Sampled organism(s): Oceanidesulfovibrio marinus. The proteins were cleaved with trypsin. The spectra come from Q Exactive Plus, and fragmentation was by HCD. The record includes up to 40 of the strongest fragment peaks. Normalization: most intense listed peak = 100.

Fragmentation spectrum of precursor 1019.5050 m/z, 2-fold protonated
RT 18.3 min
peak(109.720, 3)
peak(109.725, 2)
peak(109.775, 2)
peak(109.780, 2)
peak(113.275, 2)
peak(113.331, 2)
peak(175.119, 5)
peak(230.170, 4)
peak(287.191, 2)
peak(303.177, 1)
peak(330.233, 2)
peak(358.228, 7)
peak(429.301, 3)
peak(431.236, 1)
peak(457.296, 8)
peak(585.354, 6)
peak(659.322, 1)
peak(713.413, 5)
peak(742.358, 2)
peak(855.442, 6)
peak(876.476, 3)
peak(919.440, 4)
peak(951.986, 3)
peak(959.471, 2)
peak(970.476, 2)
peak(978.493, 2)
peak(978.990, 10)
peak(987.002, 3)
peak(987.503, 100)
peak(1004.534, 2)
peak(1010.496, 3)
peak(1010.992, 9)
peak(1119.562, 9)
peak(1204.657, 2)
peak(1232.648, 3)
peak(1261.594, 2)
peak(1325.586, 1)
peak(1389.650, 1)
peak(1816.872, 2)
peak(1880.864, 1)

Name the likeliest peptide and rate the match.
(tmt)-GAVQQYQDIM(ox)NNQQR, 99%

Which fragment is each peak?
175.119 -> y1, 230.170 -> intact tag, 287.191 -> b1, 303.177 -> y2, 330.233 -> a2, 358.228 -> b2, 429.301 -> a3, 431.236 -> y3, 457.296 -> b3, 585.354 -> b4, 659.322 -> y5, 713.413 -> b5, 742.358 -> y6-CH4SO, 855.442 -> y7-CH4SO, 876.476 -> b6, 919.440 -> y7, 987.503 -> b7-NH3, 1004.534 -> b7, 1010.496 -> precursor-H2O++, 1010.992 -> precursor-NH3++, 1119.562 -> b8, 1204.657 -> a9, 1232.648 -> b9, 1261.594 -> y10-CH4SO, 1325.586 -> y10, 1389.650 -> y11-CH4SO

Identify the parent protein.
OmpH family outer membrane protein (E8L03_09855, A0ABX6NF63), residues 148 to 162 (not unique: other genes encoding it, 1).

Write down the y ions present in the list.
y1, y2, y3, y5, y7 and y10.

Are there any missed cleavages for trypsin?
No missed cleavages.

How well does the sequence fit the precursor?
Theory gives m/z 1019.5023; the error is then +2.6 ppm.